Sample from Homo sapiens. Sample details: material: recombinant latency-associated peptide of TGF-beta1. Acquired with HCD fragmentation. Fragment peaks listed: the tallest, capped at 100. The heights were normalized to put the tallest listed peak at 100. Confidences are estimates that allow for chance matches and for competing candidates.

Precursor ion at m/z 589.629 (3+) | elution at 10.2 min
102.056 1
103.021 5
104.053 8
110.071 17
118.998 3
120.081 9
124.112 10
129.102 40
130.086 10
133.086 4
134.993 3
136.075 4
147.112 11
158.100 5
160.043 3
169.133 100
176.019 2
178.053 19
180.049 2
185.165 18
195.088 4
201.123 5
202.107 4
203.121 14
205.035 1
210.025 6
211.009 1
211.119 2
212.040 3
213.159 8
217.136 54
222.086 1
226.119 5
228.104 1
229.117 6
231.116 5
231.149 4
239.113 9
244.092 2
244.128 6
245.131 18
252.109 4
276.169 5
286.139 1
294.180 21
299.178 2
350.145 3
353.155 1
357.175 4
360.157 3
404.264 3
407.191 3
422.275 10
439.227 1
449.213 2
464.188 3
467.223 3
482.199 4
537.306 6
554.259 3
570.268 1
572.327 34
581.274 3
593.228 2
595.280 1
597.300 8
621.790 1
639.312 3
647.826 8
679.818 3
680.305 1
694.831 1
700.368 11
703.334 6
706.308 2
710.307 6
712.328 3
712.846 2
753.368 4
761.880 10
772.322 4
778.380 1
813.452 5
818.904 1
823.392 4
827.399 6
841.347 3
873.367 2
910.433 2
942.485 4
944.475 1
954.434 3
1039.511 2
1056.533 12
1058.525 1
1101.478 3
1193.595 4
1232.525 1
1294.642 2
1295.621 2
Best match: LMVETHNEIYDKFK
Certainty: 0.99
Could also be: none
Modified residues: none
Calculated mass: 1765.8709 Da
Protein: Transforming growth factor beta-1 proprotein (TGFB1, P01137)
Protein positions: 112-125
Measured neutral mass: 1765.865 Da
Fragment annotation: Imm-E = 102.056; Imm-M = 104.053; Imm-H = 110.071; Imm-F = 120.081; y1-H2O = 129.102; y1-NH3 = 130.086; Imm-Y = 136.075; y1 = 147.112; a2 = 217.136; b2 = 245.131; y2-H2O = 276.169; y2 = 294.180; int(THN) = 353.155; int(NEI) = 357.175; int(MVE) = 360.157; y3-H2O = 404.264; int(YDK) = 407.191; y3 = 422.275; int(VETH) = 467.223; int(ETHN) = 482.199; y4 = 537.306; int(YDKF) = 554.259; y9++ = 597.300; y10-NH3++ = 639.312; y10++ = 647.826; y5 = 700.368; y11-H2O++ = 703.334; y12-NH3++ = 753.368; y12++ = 761.880; y6 = 813.452; y13++ = 827.399; y7 = 942.485; b8 = 954.434; y8-NH3 = 1039.511; y8 = 1056.533; y9 = 1193.595; y10 = 1294.642